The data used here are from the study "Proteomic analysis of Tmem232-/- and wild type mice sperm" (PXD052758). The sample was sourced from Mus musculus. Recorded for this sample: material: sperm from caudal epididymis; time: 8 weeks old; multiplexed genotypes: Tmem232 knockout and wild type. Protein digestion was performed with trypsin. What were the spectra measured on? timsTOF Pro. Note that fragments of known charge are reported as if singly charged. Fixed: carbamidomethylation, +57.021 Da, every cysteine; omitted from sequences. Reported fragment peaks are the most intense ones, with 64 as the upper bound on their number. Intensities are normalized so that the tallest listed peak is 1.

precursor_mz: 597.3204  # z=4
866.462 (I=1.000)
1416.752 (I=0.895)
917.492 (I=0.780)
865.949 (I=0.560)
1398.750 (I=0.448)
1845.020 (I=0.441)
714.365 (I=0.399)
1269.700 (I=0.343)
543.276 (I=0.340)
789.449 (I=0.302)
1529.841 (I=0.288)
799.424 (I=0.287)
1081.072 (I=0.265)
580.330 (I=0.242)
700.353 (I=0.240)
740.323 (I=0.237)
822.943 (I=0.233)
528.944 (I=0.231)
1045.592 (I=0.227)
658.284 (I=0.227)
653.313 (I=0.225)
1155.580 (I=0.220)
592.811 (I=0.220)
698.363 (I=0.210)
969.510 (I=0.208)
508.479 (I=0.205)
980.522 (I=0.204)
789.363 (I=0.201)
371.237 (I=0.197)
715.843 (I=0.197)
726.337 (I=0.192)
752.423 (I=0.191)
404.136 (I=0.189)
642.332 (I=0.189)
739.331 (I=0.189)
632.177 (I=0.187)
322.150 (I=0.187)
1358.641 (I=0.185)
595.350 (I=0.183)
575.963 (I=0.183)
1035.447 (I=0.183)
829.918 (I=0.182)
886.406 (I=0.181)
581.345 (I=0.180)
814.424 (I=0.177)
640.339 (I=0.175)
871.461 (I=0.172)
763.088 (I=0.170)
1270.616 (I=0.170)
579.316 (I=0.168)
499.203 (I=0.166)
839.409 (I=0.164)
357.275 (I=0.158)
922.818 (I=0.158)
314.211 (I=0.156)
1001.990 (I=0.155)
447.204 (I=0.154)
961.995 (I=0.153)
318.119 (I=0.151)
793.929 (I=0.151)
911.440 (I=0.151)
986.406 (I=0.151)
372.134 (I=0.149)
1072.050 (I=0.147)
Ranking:
1. IISNNLSN[Deamidated]IEELKEIDADVKK, likely, 70%
2. IISNN[Deamidated]LSNIEELKEIDADVKK, long shot, 5%
Too few site-determining ions to place the modification firmly.
Precursor neutral mass: 2385.252 Da
Labelled peaks (first sequence): 917.492 y8 | 1045.592 y9 | 1416.752 y12 | 1529.841 y13 | 822.943 y14++ | 866.462 y15++ | 1845.020 y16 | 314.211 b3 | 1269.700 y11-H2O | 1398.750 y12-H2O | 814.424 y14-NH3++ | 1072.050 y19-NH3++ | 839.409 b8-H2O | 592.811 precursor-H2O++++